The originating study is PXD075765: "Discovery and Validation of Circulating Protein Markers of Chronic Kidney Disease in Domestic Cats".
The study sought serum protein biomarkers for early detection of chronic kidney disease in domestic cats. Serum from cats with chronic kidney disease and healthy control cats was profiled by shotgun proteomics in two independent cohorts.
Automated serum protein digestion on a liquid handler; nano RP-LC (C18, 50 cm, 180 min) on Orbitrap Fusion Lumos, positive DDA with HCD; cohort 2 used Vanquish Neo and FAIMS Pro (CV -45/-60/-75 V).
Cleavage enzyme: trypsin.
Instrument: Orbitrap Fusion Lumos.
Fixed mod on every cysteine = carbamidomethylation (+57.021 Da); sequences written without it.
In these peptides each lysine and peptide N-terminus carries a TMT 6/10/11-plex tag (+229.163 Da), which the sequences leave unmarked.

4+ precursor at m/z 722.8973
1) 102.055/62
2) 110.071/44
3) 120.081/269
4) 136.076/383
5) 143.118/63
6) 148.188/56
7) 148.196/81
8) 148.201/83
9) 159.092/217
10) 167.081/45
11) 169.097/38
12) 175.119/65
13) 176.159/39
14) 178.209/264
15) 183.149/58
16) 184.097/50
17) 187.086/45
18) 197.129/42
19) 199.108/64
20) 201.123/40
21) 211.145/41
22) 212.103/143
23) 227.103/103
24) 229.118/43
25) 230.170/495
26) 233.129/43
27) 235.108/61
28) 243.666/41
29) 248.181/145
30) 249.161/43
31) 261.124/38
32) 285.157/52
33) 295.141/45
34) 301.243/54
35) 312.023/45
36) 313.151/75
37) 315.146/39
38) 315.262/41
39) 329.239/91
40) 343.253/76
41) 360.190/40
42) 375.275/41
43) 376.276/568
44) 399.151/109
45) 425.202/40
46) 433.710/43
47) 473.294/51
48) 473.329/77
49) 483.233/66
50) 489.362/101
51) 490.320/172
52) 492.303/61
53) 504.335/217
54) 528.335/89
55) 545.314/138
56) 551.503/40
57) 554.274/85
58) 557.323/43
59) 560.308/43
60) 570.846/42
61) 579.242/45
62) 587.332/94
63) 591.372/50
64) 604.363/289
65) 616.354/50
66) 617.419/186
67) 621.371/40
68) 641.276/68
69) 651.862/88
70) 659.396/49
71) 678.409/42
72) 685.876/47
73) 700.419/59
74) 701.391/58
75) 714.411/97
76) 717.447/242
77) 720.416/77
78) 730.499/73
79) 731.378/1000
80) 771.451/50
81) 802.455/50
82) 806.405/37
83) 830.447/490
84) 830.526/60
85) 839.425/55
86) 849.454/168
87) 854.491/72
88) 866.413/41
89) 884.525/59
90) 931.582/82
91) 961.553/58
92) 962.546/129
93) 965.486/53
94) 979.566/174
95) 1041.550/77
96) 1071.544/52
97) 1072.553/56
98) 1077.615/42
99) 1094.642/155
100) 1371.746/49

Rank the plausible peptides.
{"VTDADVPNTPAWQAVYTILNNK": 0.99}

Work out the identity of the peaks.
376.276 y1+ +K, 490.320 y2+ +N, 604.363 y3+ +N, 717.447 y4+ +L, 830.526 y5+ +I, 931.582 y6+ +T, 1094.642 y7+ +Y, 329.239 b1+ +V, 545.314 b3+ +TD, 616.354 b4+ +A, 731.378 b5+ +D, 830.447 b6+ +V, 1041.550 b8+ +PN, 473.294 y2-NH3+, 587.332 y3-NH3+, 700.419 y4-NH3+, 1077.615 y7-NH3+, 301.243 a1+, 802.455 a6+, 169.097 internal-PA, 197.129 internal-VP, 199.108 internal-TP, 212.103 internal-PN, 295.141 internal-PNT-H2O, 313.151 internal-PNT, 315.146 internal-WQ, 483.233 internal-PAWQ, 554.274 internal-PAWQA, 136.076 Y immonium, 159.092 W immonium, 230.170 intact tag

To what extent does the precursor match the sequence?
By calculation the m/z is 722.8944, which means an error of +4.0 ppm.

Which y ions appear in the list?
y1, y2, y3, y4, y5, y6 and y7.

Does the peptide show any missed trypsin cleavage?
The peptide contains none.

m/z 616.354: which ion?
The identity of the m/z 616.354 peak is b4+: the first 4 residues (VTDA), charge 1+.